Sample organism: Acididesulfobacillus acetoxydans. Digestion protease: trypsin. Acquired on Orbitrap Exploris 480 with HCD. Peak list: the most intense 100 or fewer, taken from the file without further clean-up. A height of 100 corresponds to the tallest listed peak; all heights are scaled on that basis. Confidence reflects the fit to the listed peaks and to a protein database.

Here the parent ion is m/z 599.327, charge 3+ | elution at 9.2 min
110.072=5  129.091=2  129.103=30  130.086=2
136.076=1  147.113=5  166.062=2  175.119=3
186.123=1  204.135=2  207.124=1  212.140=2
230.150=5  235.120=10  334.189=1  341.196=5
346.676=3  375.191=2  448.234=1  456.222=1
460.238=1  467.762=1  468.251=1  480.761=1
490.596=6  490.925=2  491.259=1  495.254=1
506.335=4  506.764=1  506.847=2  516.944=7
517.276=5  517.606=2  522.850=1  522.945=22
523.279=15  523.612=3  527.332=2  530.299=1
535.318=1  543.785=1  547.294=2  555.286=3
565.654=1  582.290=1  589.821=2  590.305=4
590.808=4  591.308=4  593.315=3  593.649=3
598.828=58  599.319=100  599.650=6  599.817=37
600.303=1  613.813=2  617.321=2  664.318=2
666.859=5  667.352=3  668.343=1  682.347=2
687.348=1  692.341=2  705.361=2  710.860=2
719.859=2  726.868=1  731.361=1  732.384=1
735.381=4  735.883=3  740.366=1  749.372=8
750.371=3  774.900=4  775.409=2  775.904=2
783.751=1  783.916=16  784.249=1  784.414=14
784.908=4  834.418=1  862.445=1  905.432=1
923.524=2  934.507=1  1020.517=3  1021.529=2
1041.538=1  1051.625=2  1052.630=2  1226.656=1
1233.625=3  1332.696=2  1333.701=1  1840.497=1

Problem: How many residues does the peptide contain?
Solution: Residue count: 17.

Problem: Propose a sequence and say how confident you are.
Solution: {"TKPHVNVGTIGHVDHGK": "99%"}

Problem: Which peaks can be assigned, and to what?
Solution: y_1-H2O+ = 129.103 | y_15+++ = 522.945 | y_15++ = 783.916 | y_15+++ iso1 = 523.279 | y_15++ iso1 = 784.414 | y_7+ = 749.372 | y_14+++ = 490.596 | imm. H = 110.072 | y_3+ = 341.196 | y_1+ = 147.113 | y_13++ = 666.859 | b_2+ = 230.150 | y_14++ = 735.381 | y_15-H2O++ = 774.900 | y_15++ iso2 = 784.908 | y_10+ = 1020.517 | precursor-H2O+++ = 593.315 | y_15+++ iso2 = 523.612 | precursor-H2O+++ iso1 = 593.649 | y_5+ = 555.286 | y_12+ = 1233.625 | y_14++ iso1 = 735.883 | y_6++ = 346.676 | y_7+ iso1 = 750.371 | y_2+ = 204.135 | y_10+ iso1 = 1021.529 | y_1-NH3+ = 130.086 | y_7++ = 375.191 | y_13+ = 1332.696 | b_2-H2O+ = 212.140 | y_6+ = 692.341 | y_14+++ iso1 = 490.925 | y_12++ = 617.321 | y_7-H2O+ = 731.361 | b_9+ = 934.507 | y_13+ iso1 = 1333.701 | y_4+ = 456.222 | b_9++ = 467.762 | y_2-H2O+ = 186.123 | y_8+ = 862.445 | int PHVN = 448.234 | y_14-NH3++ = 726.868 | int PHV = 334.189 | y_14+++ iso2 = 491.259